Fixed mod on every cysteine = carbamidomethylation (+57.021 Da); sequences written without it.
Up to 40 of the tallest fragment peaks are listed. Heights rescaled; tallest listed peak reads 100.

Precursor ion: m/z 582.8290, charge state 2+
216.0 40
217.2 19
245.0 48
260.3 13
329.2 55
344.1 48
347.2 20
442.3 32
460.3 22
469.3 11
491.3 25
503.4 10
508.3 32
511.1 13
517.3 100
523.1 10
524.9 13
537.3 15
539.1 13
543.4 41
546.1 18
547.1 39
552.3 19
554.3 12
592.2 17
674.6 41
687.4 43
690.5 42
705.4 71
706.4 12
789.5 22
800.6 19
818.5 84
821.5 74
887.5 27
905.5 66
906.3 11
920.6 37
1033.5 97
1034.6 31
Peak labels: 245.0: b2+; 260.3: y2+; 344.1: b3+; 347.2: y3+; 460.3: y4+; 491.3: b4+; 517.3: b9++; 592.2: b5+; 674.6: y6+; 687.4: b6-H2O+; 705.4: b6+; 706.4: b6+ 13C; 818.5: b7+; 821.5: y7+; 887.5: b8-H2O+; 905.5: b8+; 906.3: b8+ 13C; 920.6: y8+; 1033.5: b9+; 1034.6: b9+ 13C
Interpretation: DEVFTLLSKL [secure, 99%]
Elemental formula: C54H89N11O17 | Theoretical neutral mass: 1163.6438 Da | Intensity explained: 65% | Protein: Elongation factor 2 (eft201, O14460) | Residues: 294-303 | Protein's organism: Schizosaccharomyces pombe | Observed mass: 1163.643 Da | Cleavage: one end was not made by the enzyme | Residues the ladder does not order: D1-E2

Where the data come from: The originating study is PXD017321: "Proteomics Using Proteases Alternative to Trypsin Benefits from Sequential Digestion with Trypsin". The analysed material came from Schizosaccharomyces pombe OY26. The sample: strain: oy26; material: whole cell lysate; extract: in-gel digest with AspN. Enzyme used for proteolysis: Asp-N. Fragmentation: CID; instrument: LTQ Orbitrap Elite. Fragment m/z values are accurate only to about 0.5.